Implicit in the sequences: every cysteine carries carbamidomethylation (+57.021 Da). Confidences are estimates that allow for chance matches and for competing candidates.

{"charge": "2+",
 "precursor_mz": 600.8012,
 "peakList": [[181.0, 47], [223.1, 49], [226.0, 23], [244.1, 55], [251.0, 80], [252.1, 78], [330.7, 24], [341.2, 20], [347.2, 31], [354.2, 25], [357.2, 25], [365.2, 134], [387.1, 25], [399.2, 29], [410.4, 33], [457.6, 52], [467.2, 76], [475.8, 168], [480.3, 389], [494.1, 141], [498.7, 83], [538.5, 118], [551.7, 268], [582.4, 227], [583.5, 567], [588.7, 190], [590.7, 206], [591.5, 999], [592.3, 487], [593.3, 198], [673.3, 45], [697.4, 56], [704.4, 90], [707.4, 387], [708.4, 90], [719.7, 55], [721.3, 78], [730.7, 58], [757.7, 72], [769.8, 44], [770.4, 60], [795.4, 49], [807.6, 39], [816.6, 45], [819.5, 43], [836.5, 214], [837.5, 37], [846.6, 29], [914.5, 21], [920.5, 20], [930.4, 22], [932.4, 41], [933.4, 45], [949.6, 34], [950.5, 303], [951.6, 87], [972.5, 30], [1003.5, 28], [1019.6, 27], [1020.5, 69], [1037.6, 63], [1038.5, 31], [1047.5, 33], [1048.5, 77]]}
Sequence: YSNENLDLAR[+6.0201]
Probability: 99%
Mods: a heavy SILAC label on R10
Molecular formula: C44[13C]6H79N15O19
Share of listed intensity explained: 50%
Bond coverage: 8 of 9
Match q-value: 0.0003
From protein: Lon protease homolog, mitochondrial (LONP1, P36776)
Protein positions: 473-482
Protein's organism: Homo sapiens
Residues whose order the peaks leave open: L8-A9
Assignments: 181.0 -> y1; 223.1 -> a2; 251.0 -> b2; 354.2 -> y6++; 365.2 -> y3; 475.8 -> y8++; 480.3 -> y4; 494.1 -> b4; 591.5 -> parent-H2O++; 593.3 -> y5; 704.4 -> b6-NH3; 707.4 -> y6; 708.4 -> y6 isotope; 721.3 -> b6; 836.5 -> y7; 837.5 -> y7 isotope; 933.4 -> y8-NH3; 950.5 -> y8; 951.6 -> y8 isotope; 1037.6 -> y9; 1038.5 -> y9 isotope

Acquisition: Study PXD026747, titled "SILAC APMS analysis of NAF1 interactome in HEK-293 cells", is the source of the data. This one is from Homo sapiens. Sample details: strain: Flp-In T-REx 293; material: cells; time: 3 h induction. The peptides result from digestion with trypsin. Acquired on LTQ Orbitrap Elite. The fragment scans are low resolution (about ±0.5 m/z).